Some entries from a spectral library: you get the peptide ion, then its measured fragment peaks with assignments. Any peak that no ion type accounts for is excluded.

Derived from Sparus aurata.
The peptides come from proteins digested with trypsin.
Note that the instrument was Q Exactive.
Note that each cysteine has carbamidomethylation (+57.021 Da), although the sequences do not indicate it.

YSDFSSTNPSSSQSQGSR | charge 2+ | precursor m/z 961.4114
m=136.075 h=0.131 = imm Y
m=235.107 h=0.117 = internal FS
m=319.171 h=0.101 = y3
m=366.129 h=0.202 = b3
m=534.260 h=0.093 = y5
m=662.317 h=0.118 = y6
m=1020.469 h=1.000 = y10
m=1134.512 h=0.291 = y11
m=1235.563 h=0.118 = y12
m=1322.596 h=0.212 = y13
m=1409.605 h=0.129 = y14
Conf.: very high

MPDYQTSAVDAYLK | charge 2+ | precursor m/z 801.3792
m=129.102 h=0.342 = y1-H2O
m=130.086 h=0.264 = y1-NH3
m=136.075 h=0.734 = imm Y
m=147.112 h=0.538 = y1
m=260.197 h=0.330 = y2
m=344.127 h=0.638 = b3
m=376.149 h=0.462 = internal PDY
m=494.295 h=0.288 = y4
m=504.206 h=0.541 = internal PDYQ
m=609.322 h=0.457 = y5
m=779.425 h=0.248 = y7
m=866.458 h=0.547 = y8
m=967.508 h=1.000 = y9
m=1095.560 h=0.298 = y10
Conf.: very high